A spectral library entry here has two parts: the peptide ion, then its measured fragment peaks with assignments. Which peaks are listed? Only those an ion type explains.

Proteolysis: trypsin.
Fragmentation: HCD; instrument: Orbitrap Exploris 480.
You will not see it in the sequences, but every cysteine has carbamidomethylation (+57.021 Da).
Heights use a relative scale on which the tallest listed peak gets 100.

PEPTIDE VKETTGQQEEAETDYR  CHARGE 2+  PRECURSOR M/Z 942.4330
175.119 = 10 y1
228.170 = 22 b2
240.134 = 3 internal-KE-H2O
258.142 = 2 internal-KE
338.181 = 100 y2
357.212 = 20 b3
359.191 = 2 internal-KET
453.210 = 6 y3
458.260 = 7 b4
460.241 = 2 internal-KETT
541.297 = 5 b5-H2O
554.255 = 16 y4
559.307 = 9 b5
616.328 = 4 b6
683.298 = 12 y5
713.806 = 3 y12²⁺
726.377 = 2 b7-H2O
727.365 = 3 b7-NH3
744.388 = 10 b7
754.335 = 18 y6
764.329 = 2 y13²⁺
828.846 = 5 y14²⁺
872.444 = 7 b8
883.377 = 18 y7
892.898 = 30 y15²⁺
933.428 = 36 prec-H2O²⁺
933.924 = 52 prec-NH3²⁺
1001.487 = 8 b9
1012.419 = 23 y8
1122.464 = 4 y9-H2O
1123.457 = 5 y9-NH3
1130.524 = 8 b10
1140.478 = 28 y9
1201.574 = 5 b11
1251.517 = 3 y10-NH3
1268.537 = 12 y10
1325.558 = 44 y11
1330.610 = 9 b12
1426.607 = 31 y12
1431.664 = 2 b13
1527.652 = 35 y13
1546.683 = 40 b14
1639.679 = 5 y14-NH3
1656.699 = 35 y14
Certainty: 0.99